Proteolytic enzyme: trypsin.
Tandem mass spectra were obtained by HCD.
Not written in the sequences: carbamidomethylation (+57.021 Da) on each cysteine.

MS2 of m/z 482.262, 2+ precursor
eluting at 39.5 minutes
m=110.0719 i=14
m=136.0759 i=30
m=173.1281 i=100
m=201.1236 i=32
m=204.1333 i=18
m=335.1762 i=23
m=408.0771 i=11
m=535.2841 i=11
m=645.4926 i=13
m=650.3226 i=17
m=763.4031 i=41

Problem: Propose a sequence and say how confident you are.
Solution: SLLDSLMGK 99%

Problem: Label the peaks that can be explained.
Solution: {"204.1333": "y2", "335.1762": "y3", "535.2841": "y5", "650.3226": "y6", "763.4031": "y7", "201.1236": "b2", "173.1281": "a2"}

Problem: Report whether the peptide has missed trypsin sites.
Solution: Count: 0.